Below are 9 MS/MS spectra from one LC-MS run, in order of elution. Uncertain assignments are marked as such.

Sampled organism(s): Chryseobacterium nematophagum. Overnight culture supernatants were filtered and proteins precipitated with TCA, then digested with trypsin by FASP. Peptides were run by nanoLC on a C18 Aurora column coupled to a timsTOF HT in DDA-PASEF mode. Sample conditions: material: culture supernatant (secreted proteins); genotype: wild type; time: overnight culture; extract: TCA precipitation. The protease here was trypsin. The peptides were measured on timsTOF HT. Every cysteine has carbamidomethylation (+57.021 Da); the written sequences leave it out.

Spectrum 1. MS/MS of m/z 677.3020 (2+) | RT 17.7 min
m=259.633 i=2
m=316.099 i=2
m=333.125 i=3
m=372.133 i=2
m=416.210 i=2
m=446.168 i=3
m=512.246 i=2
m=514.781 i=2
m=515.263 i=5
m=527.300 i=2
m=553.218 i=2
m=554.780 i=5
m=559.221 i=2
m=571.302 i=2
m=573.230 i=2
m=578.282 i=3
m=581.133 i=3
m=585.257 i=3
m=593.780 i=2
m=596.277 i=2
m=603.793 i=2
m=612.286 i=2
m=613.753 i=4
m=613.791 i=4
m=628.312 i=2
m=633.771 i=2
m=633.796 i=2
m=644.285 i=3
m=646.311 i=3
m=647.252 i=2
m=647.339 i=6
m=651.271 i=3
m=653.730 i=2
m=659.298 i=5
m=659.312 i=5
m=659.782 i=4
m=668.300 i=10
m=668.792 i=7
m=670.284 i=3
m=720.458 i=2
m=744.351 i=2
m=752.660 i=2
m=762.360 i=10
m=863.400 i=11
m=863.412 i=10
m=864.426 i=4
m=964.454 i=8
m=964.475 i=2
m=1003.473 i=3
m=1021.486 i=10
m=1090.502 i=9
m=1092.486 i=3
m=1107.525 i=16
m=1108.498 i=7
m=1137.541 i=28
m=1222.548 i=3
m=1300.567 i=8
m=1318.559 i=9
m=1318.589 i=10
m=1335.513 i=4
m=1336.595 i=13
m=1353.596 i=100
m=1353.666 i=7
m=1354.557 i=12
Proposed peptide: MNSGTTDENGTVK (99%)
Peak identities:
m=259.633 i=2 (unassigned)
m=316.099 i=2 (b3-NH3)
m=333.125 i=3 (b3)
m=372.133 i=2 (b4-H2O)
m=416.210 i=2 (unassigned)
m=446.168 i=3 (unassigned)
m=512.246 i=2 (unassigned)
m=514.781 i=2 (unassigned)
m=515.263 i=5 (unassigned)
m=527.300 i=2 (unassigned)
m=553.218 i=2 (unassigned)
m=554.780 i=5 (unassigned)
m=559.221 i=2 (unassigned)
m=571.302 i=2 (unassigned)
m=573.230 i=2 (unassigned)
m=578.282 i=3 (unassigned)
m=581.133 i=3 (unassigned)
m=585.257 i=3 (unassigned)
m=593.780 i=2 (unassigned)
m=596.277 i=2 (unassigned)
m=603.793 i=2 (unassigned)
m=612.286 i=2 (unassigned)
m=613.753 i=4 (unassigned)
m=613.791 i=4 (unassigned)
m=628.312 i=2 (unassigned)
m=633.771 i=2 (unassigned)
m=633.796 i=2 (unassigned)
m=644.285 i=3 (unassigned)
m=646.311 i=3 (unassigned)
m=647.252 i=2 (unassigned)
m=647.339 i=6 (y6)
m=651.271 i=3 (unassigned)
m=653.730 i=2 (unassigned)
m=659.298 i=5 (unassigned)
m=659.312 i=5 (unassigned)
m=659.782 i=4 (unassigned)
m=668.300 i=10 (precursor-H2O++)
m=668.792 i=7 (precursor-NH3++)
m=670.284 i=3 (unassigned)
m=720.458 i=2 (unassigned)
m=744.351 i=2 (y7-H2O)
m=752.660 i=2 (unassigned)
m=762.360 i=10 (y7)
m=863.400 i=11 (unassigned)
m=863.412 i=10 (y8)
m=864.426 i=4 (unassigned)
m=964.454 i=8 (y9)
m=964.475 i=2 (unassigned)
m=1003.473 i=3 (y10-H2O)
m=1021.486 i=10 (y10)
m=1090.502 i=9 (y11-H2O)
m=1092.486 i=3 (unassigned)
m=1107.525 i=16 (unassigned)
m=1108.498 i=7 (y11)
m=1137.541 i=28 (unassigned)
m=1222.548 i=3 (y12)
m=1300.567 i=8 (unassigned)
m=1318.559 i=9 (unassigned)
m=1318.589 i=10 (unassigned)
m=1335.513 i=4 (unassigned)
m=1336.595 i=13 (unassigned)
m=1353.596 i=100 (precursor)
m=1353.666 i=7 (unassigned)
m=1354.557 i=12 (unassigned)

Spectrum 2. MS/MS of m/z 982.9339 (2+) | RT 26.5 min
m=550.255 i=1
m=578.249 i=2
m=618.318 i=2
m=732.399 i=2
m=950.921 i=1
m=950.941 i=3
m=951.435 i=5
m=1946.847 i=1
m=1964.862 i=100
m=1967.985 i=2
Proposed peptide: TESM[Oxidation]ISM[Oxidation]EEYLSDKNR (60%)
Peak identities:
m=550.255 i=1 (a5)
m=578.249 i=2 (b5)
m=618.318 i=2 (unassigned)
m=732.399 i=2 (y6)
m=950.921 i=1 (unassigned)
m=950.941 i=3 (unassigned)
m=951.435 i=5 (unassigned)
m=1946.847 i=1 (unassigned)
m=1964.862 i=100 (precursor)
m=1967.985 i=2 (unassigned)

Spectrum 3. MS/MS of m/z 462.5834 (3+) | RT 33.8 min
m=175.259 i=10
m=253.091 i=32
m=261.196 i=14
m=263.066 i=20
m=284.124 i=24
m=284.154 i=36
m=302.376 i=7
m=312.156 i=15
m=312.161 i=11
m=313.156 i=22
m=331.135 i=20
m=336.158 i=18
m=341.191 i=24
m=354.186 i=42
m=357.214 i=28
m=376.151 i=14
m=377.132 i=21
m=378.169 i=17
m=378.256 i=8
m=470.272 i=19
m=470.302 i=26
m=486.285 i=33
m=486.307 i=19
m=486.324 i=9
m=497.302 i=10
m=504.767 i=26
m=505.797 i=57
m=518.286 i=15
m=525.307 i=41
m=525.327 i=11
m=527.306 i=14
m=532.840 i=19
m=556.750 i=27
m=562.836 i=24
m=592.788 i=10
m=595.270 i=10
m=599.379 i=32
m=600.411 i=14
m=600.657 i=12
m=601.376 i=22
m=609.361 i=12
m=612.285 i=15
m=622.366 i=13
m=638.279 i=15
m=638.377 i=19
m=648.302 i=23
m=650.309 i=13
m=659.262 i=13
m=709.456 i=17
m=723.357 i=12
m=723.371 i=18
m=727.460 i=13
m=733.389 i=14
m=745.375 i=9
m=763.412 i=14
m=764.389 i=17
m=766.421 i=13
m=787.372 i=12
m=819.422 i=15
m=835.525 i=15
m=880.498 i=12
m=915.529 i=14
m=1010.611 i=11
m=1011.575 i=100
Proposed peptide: M[Oxidation]DIPADKIPELK (90%)
Peak identities:
m=175.259 i=10 (unassigned)
m=253.091 i=32 (unassigned)
m=261.196 i=14 (unassigned)
m=263.066 i=20 (b2)
m=284.124 i=24 (unassigned)
m=284.154 i=36 (unassigned)
m=302.376 i=7 (unassigned)
m=312.156 i=15 (unassigned)
m=312.161 i=11 (unassigned)
m=313.156 i=22 (unassigned)
m=331.135 i=20 (unassigned)
m=336.158 i=18 (unassigned)
m=341.191 i=24 (unassigned)
m=354.186 i=42 (unassigned)
m=357.214 i=28 (unassigned)
m=376.151 i=14 (b3)
m=377.132 i=21 (unassigned)
m=378.169 i=17 (unassigned)
m=378.256 i=8 (unassigned)
m=470.272 i=19 (unassigned)
m=470.302 i=26 (unassigned)
m=486.285 i=33 (y4)
m=486.307 i=19 (unassigned)
m=486.324 i=9 (unassigned)
m=497.302 i=10 (unassigned)
m=504.767 i=26 (unassigned)
m=505.797 i=57 (y9++)
m=518.286 i=15 (unassigned)
m=525.307 i=41 (unassigned)
m=525.327 i=11 (unassigned)
m=527.306 i=14 (unassigned)
m=532.840 i=19 (unassigned)
m=556.750 i=27 (unassigned)
m=562.836 i=24 (unassigned)
m=592.788 i=10 (unassigned)
m=595.270 i=10 (unassigned)
m=599.379 i=32 (y5)
m=600.411 i=14 (unassigned)
m=600.657 i=12 (unassigned)
m=601.376 i=22 (unassigned)
m=609.361 i=12 (unassigned)
m=612.285 i=15 (unassigned)
m=622.366 i=13 (unassigned)
m=638.279 i=15 (unassigned)
m=638.377 i=19 (unassigned)
m=648.302 i=23 (unassigned)
m=650.309 i=13 (unassigned)
m=659.262 i=13 (b6)
m=709.456 i=17 (y6-H2O)
m=723.357 i=12 (b7-CH4SO)
m=723.371 i=18 (unassigned)
m=727.460 i=13 (y6)
m=733.389 i=14 (unassigned)
m=745.375 i=9 (unassigned)
m=763.412 i=14 (unassigned)
m=764.389 i=17 (unassigned)
m=766.421 i=13 (unassigned)
m=787.372 i=12 (b7)
m=819.422 i=15 (unassigned)
m=835.525 i=15 (unassigned)
m=880.498 i=12 (unassigned)
m=915.529 i=14 (unassigned)
m=1010.611 i=11 (unassigned)
m=1011.575 i=100 (unassigned)

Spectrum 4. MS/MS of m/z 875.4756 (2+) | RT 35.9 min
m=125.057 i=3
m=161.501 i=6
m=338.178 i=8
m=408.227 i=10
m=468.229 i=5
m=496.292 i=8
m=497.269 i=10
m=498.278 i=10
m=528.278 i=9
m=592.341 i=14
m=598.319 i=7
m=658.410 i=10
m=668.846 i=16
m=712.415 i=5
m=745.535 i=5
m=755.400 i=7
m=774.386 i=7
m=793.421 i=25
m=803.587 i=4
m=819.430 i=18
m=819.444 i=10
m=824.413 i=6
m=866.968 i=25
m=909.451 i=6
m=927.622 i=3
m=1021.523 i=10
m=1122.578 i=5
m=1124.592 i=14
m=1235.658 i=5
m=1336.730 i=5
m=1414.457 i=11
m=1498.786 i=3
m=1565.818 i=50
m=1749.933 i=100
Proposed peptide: IAAGTTLTLDPTKEYR (90%)
Peak identities:
m=125.057 i=3 (unassigned)
m=161.501 i=6 (unassigned)
m=338.178 i=8 (y2)
m=408.227 i=10 (unassigned)
m=468.229 i=5 (unassigned)
m=496.292 i=8 (unassigned)
m=497.269 i=10 (b6-H2O)
m=498.278 i=10 (unassigned)
m=528.278 i=9 (unassigned)
m=592.341 i=14 (unassigned)
m=598.319 i=7 (unassigned)
m=658.410 i=10 (unassigned)
m=668.846 i=16 (y11++)
m=712.415 i=5 (unassigned)
m=745.535 i=5 (unassigned)
m=755.400 i=7 (unassigned)
m=774.386 i=7 (unassigned)
m=793.421 i=25 (y6)
m=803.587 i=4 (unassigned)
m=819.430 i=18 (unassigned)
m=819.444 i=10 (unassigned)
m=824.413 i=6 (unassigned)
m=866.968 i=25 (precursor-NH3++)
m=909.451 i=6 (unassigned)
m=927.622 i=3 (unassigned)
m=1021.523 i=10 (y8)
m=1122.578 i=5 (y9)
m=1124.592 i=14 (unassigned)
m=1235.658 i=5 (y10)
m=1336.730 i=5 (y11)
m=1414.457 i=11 (unassigned)
m=1498.786 i=3 (unassigned)
m=1565.818 i=50 (y14)
m=1749.933 i=100 (precursor)

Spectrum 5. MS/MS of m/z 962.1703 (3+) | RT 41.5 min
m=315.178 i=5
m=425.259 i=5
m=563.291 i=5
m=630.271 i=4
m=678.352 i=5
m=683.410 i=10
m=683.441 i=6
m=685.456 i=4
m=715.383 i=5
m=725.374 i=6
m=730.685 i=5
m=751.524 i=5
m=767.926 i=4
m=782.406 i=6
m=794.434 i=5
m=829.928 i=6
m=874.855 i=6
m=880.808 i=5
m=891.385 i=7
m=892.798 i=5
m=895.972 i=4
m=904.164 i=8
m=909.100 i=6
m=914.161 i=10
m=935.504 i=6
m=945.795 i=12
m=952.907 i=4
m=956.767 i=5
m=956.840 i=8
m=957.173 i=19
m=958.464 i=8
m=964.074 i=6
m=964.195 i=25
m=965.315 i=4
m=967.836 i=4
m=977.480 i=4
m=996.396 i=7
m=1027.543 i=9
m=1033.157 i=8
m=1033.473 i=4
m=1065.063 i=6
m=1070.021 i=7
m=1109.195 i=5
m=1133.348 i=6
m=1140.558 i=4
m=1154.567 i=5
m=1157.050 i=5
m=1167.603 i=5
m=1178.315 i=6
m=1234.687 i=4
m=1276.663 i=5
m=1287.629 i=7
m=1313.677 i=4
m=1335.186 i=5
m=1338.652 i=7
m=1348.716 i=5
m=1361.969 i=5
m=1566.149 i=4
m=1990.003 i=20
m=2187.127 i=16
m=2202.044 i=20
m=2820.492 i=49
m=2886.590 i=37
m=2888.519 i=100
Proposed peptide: KAIELKPDM[Oxidation]ANAHQNLVYTIIGDDAK (60%)
Peak identities:
m=315.178 i=5 (unassigned)
m=425.259 i=5 (unassigned)
m=563.291 i=5 (unassigned)
m=630.271 i=4 (unassigned)
m=678.352 i=5 (unassigned)
m=683.410 i=10 (unassigned)
m=683.441 i=6 (b6)
m=685.456 i=4 (unassigned)
m=715.383 i=5 (unassigned)
m=725.374 i=6 (y13++)
m=730.685 i=5 (unassigned)
m=751.524 i=5 (unassigned)
m=767.926 i=4 (unassigned)
m=782.406 i=6 (b14++)
m=794.434 i=5 (unassigned)
m=829.928 i=6 (unassigned)
m=874.855 i=6 (unassigned)
m=880.808 i=5 (unassigned)
m=891.385 i=7 (unassigned)
m=892.798 i=5 (unassigned)
m=895.972 i=4 (b16++)
m=904.164 i=8 (unassigned)
m=909.100 i=6 (unassigned)
m=914.161 i=10 (unassigned)
m=935.504 i=6 (unassigned)
m=945.795 i=12 (unassigned)
m=952.907 i=4 (unassigned)
m=956.767 i=5 (unassigned)
m=956.840 i=8 (unassigned)
m=957.173 i=19 (unassigned)
m=958.464 i=8 (unassigned)
m=964.074 i=6 (unassigned)
m=964.195 i=25 (unassigned)
m=965.315 i=4 (unassigned)
m=967.836 i=4 (unassigned)
m=977.480 i=4 (y9-H2O)
m=996.396 i=7 (unassigned)
m=1027.543 i=9 (unassigned)
m=1033.157 i=8 (unassigned)
m=1033.473 i=4 (unassigned)
m=1065.063 i=6 (unassigned)
m=1070.021 i=7 (unassigned)
m=1109.195 i=5 (unassigned)
m=1133.348 i=6 (unassigned)
m=1140.558 i=4 (unassigned)
m=1154.567 i=5 (unassigned)
m=1157.050 i=5 (y21-NH3++)
m=1167.603 i=5 (unassigned)
m=1178.315 i=6 (unassigned)
m=1234.687 i=4 (b12-CH4SO)
m=1276.663 i=5 (b23++)
m=1287.629 i=7 (unassigned)
m=1313.677 i=4 (unassigned)
m=1335.186 i=5 (unassigned)
m=1338.652 i=7 (unassigned)
m=1348.716 i=5 (unassigned)
m=1361.969 i=5 (unassigned)
m=1566.149 i=4 (unassigned)
m=1990.003 i=20 (y18)
m=2187.127 i=16 (unassigned)
m=2202.044 i=20 (y20)
m=2820.492 i=49 (unassigned)
m=2886.590 i=37 (unassigned)
m=2888.519 i=100 (unassigned)

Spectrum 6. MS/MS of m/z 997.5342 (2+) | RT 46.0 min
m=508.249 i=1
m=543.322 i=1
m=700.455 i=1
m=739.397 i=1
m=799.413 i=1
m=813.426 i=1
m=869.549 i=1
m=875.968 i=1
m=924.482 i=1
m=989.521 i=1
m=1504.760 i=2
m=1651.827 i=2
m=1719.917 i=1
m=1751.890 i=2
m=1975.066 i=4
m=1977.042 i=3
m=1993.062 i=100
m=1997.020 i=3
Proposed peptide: FKETGHVNAYFPLFVPK (90%)
Peak identities:
m=508.249 i=1 (unassigned)
m=543.322 i=1 (unassigned)
m=700.455 i=1 (unassigned)
m=739.397 i=1 (unassigned)
m=799.413 i=1 (b7)
m=813.426 i=1 (unassigned)
m=869.549 i=1 (unassigned)
m=875.968 i=1 (unassigned)
m=924.482 i=1 (b16++)
m=989.521 i=1 (unassigned)
m=1504.760 i=2 (b13)
m=1651.827 i=2 (b14)
m=1719.917 i=1 (unassigned)
m=1751.890 i=2 (unassigned)
m=1975.066 i=4 (unassigned)
m=1977.042 i=3 (unassigned)
m=1993.062 i=100 (unassigned)
m=1997.020 i=3 (unassigned)

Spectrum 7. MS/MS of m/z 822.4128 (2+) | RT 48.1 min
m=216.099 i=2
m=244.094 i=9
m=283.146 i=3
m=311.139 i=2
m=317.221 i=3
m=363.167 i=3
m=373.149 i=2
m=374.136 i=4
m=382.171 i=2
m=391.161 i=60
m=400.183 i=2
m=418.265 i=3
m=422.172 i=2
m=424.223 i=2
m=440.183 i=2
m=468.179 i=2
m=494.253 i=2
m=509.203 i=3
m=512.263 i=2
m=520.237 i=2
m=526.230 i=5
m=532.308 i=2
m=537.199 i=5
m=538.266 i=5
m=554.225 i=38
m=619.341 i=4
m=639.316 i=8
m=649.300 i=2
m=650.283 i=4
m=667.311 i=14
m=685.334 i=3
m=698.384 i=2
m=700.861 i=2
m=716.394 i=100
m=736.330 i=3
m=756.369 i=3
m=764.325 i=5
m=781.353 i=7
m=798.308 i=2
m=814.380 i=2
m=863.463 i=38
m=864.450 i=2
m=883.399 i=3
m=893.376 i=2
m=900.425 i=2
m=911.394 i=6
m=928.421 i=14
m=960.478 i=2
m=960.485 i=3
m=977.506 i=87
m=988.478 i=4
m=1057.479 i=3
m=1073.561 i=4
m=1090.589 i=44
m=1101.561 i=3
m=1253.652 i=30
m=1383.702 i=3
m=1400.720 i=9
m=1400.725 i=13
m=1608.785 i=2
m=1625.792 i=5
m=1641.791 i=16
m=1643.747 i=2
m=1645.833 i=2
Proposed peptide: NEFYINFPSNTIGK (99%)
Peak identities:
m=216.099 i=2 (a2)
m=244.094 i=9 (b2)
m=283.146 i=3 (FY-CO internal)
m=311.139 i=2 (FY internal)
m=317.221 i=3 (y3)
m=363.167 i=3 (a3)
m=373.149 i=2 (b3-H2O)
m=374.136 i=4 (b3-NH3)
m=382.171 i=2 (unassigned)
m=391.161 i=60 (b3)
m=400.183 i=2 (PSNT internal)
m=418.265 i=3 (y4)
m=422.172 i=2 (EFY-H2O internal)
m=424.223 i=2 (FYI internal)
m=440.183 i=2 (EFY internal)
m=468.179 i=2 (unassigned)
m=494.253 i=2 (unassigned)
m=509.203 i=3 (unassigned)
m=512.263 i=2 (unassigned)
m=520.237 i=2 (unassigned)
m=526.230 i=5 (a4)
m=532.308 i=2 (y5)
m=537.199 i=5 (b4-NH3)
m=538.266 i=5 (FYIN internal)
m=554.225 i=38 (b4)
m=619.341 i=4 (y6)
m=639.316 i=8 (a5)
m=649.300 i=2 (b5-H2O)
m=650.283 i=4 (b5-NH3)
m=667.311 i=14 (b5)
m=685.334 i=3 (unassigned)
m=698.384 i=2 (y7-H2O)
m=700.861 i=2 (y12++)
m=716.394 i=100 (y7)
m=736.330 i=3 (unassigned)
m=756.369 i=3 (unassigned)
m=764.325 i=5 (b6-NH3)
m=781.353 i=7 (b6)
m=798.308 i=2 (unassigned)
m=814.380 i=2 (unassigned)
m=863.463 i=38 (y8)
m=864.450 i=2 (unassigned)
m=883.399 i=3 (unassigned)
m=893.376 i=2 (unassigned)
m=900.425 i=2 (a7)
m=911.394 i=6 (b7-NH3)
m=928.421 i=14 (b7)
m=960.478 i=2 (y9-NH3)
m=960.485 i=3 (unassigned)
m=977.506 i=87 (y9)
m=988.478 i=4 (unassigned)
m=1057.479 i=3 (unassigned)
m=1073.561 i=4 (y10-NH3)
m=1090.589 i=44 (y10)
m=1101.561 i=3 (unassigned)
m=1253.652 i=30 (y11)
m=1383.702 i=3 (y12-NH3)
m=1400.720 i=9 (y12)
m=1400.725 i=13 (unassigned)
m=1608.785 i=2 (unassigned)
m=1625.792 i=5 (unassigned)
m=1641.791 i=16 (unassigned)
m=1643.747 i=2 (unassigned)
m=1645.833 i=2 (unassigned)

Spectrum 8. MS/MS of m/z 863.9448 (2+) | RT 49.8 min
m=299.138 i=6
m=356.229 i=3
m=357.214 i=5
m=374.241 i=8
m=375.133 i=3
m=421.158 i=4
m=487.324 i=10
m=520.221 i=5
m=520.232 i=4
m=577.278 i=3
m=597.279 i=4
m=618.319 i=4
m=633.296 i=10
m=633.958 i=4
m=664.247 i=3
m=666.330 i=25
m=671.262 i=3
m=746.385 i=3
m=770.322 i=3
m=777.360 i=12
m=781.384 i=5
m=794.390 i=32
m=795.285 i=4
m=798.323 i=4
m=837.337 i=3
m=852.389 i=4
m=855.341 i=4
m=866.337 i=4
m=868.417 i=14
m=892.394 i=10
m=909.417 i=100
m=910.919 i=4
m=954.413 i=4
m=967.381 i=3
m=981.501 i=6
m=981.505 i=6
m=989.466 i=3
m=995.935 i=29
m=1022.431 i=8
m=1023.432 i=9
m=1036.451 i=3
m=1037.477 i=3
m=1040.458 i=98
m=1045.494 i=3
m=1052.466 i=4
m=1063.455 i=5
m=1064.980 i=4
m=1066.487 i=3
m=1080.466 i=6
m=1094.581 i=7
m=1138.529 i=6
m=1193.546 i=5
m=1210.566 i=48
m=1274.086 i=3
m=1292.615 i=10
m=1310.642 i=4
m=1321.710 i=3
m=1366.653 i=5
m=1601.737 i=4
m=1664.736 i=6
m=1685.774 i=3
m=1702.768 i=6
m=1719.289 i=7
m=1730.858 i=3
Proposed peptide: NQYNILLSYTNDIR (45%); alternatively NQYNLLLSYTNDIR (45%)
I/L variants: identical fragment masses.
Peak identities under the best match:
m=299.138 i=6 (unassigned)
m=356.229 i=3 (unassigned)
m=357.214 i=5 (unassigned)
m=374.241 i=8 (unassigned)
m=375.133 i=3 (unassigned)
m=421.158 i=4 (unassigned)
m=487.324 i=10 (unassigned)
m=520.221 i=5 (b4)
m=520.232 i=4 (unassigned)
m=577.278 i=3 (unassigned)
m=597.279 i=4 (unassigned)
m=618.319 i=4 (y5)
m=633.296 i=10 (b5)
m=633.958 i=4 (unassigned)
m=664.247 i=3 (unassigned)
m=666.330 i=25 (unassigned)
m=671.262 i=3 (unassigned)
m=746.385 i=3 (b6)
m=770.322 i=3 (unassigned)
m=777.360 i=12 (unassigned)
m=781.384 i=5 (y6)
m=794.390 i=32 (unassigned)
m=795.285 i=4 (unassigned)
m=798.323 i=4 (unassigned)
m=837.337 i=3 (unassigned)
m=852.389 i=4 (unassigned)
m=855.341 i=4 (unassigned)
m=866.337 i=4 (unassigned)
m=868.417 i=14 (y7)
m=892.394 i=10 (unassigned)
m=909.417 i=100 (unassigned)
m=910.919 i=4 (unassigned)
m=954.413 i=4 (unassigned)
m=967.381 i=3 (unassigned)
m=981.501 i=6 (y8)
m=981.505 i=6 (unassigned)
m=989.466 i=3 (unassigned)
m=995.935 i=29 (unassigned)
m=1022.431 i=8 (unassigned)
m=1023.432 i=9 (unassigned)
m=1036.451 i=3 (unassigned)
m=1037.477 i=3 (unassigned)
m=1040.458 i=98 (unassigned)
m=1045.494 i=3 (unassigned)
m=1052.466 i=4 (unassigned)
m=1063.455 i=5 (unassigned)
m=1064.980 i=4 (unassigned)
m=1066.487 i=3 (unassigned)
m=1080.466 i=6 (unassigned)
m=1094.581 i=7 (y9)
m=1138.529 i=6 (unassigned)
m=1193.546 i=5 (unassigned)
m=1210.566 i=48 (unassigned)
m=1274.086 i=3 (unassigned)
m=1292.615 i=10 (unassigned)
m=1310.642 i=4 (unassigned)
m=1321.710 i=3 (y11)
m=1366.653 i=5 (unassigned)
m=1601.737 i=4 (unassigned)
m=1664.736 i=6 (unassigned)
m=1685.774 i=3 (unassigned)
m=1702.768 i=6 (unassigned)
m=1719.289 i=7 (unassigned)
m=1730.858 i=3 (unassigned)

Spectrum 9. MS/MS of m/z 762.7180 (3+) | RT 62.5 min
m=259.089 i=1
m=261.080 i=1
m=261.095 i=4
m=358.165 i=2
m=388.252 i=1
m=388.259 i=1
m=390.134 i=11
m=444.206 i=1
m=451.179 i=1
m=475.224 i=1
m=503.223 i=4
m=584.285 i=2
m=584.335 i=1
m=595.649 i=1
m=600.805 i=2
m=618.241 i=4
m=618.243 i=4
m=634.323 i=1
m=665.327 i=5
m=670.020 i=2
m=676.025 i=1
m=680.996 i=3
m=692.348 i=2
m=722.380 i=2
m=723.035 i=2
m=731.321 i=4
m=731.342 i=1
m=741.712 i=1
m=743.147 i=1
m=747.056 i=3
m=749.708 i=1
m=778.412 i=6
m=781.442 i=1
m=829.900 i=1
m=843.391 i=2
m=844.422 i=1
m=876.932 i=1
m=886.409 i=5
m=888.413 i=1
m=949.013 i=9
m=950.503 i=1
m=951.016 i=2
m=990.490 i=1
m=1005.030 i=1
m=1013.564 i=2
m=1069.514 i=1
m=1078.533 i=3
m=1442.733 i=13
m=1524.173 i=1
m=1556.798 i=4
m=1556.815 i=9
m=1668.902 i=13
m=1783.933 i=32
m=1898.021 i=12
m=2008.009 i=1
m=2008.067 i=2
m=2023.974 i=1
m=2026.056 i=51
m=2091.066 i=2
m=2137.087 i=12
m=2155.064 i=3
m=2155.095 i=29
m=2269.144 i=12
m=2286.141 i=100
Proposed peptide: MEELDLILESVKHDMDAAVK (99%)
Peak identities:
m=259.089 i=1 (unassigned)
m=261.080 i=1 (unassigned)
m=261.095 i=4 (b2)
m=358.165 i=2 (ELD internal)
m=388.252 i=1 (y4)
m=388.259 i=1 (unassigned)
m=390.134 i=11 (b3)
m=444.206 i=1 (unassigned)
m=451.179 i=1 (unassigned)
m=475.224 i=1 (a4)
m=503.223 i=4 (b4)
m=584.285 i=2 (unassigned)
m=584.335 i=1 (unassigned)
m=595.649 i=1 (unassigned)
m=600.805 i=2 (y11++)
m=618.241 i=4 (unassigned)
m=618.243 i=4 (b5)
m=634.323 i=1 (y6)
m=665.327 i=5 (y12++)
m=670.020 i=2 (unassigned)
m=676.025 i=1 (y18+++)
m=680.996 i=3 (unassigned)
m=692.348 i=2 (unassigned)
m=722.380 i=2 (unassigned)
m=723.035 i=2 (unassigned)
m=731.321 i=4 (b6)
m=731.342 i=1 (y7-H2O)
m=741.712 i=1 (unassigned)
m=743.147 i=1 (unassigned)
m=747.056 i=3 (unassigned)
m=749.708 i=1 (unassigned)
m=778.412 i=6 (y14++)
m=781.442 i=1 (unassigned)
m=829.900 i=1 (unassigned)
m=843.391 i=2 (unassigned)
m=844.422 i=1 (b7)
m=876.932 i=1 (unassigned)
m=886.409 i=5 (y8)
m=888.413 i=1 (unassigned)
m=949.013 i=9 (y17++)
m=950.503 i=1 (unassigned)
m=951.016 i=2 (unassigned)
m=990.490 i=1 (unassigned)
m=1005.030 i=1 (y18-NH3++)
m=1013.564 i=2 (unassigned)
m=1069.514 i=1 (unassigned)
m=1078.533 i=3 (unassigned)
m=1442.733 i=13 (y13)
m=1524.173 i=1 (unassigned)
m=1556.798 i=4 (unassigned)
m=1556.815 i=9 (unassigned)
m=1668.902 i=13 (y15)
m=1783.933 i=32 (y16)
m=1898.021 i=12 (unassigned)
m=2008.009 i=1 (unassigned)
m=2008.067 i=2 (y18-H2O)
m=2023.974 i=1 (unassigned)
m=2026.056 i=51 (y18)
m=2091.066 i=2 (unassigned)
m=2137.087 i=12 (y19-H2O)
m=2155.064 i=3 (unassigned)
m=2155.095 i=29 (y19)
m=2269.144 i=12 (unassigned)
m=2286.141 i=100 (precursor)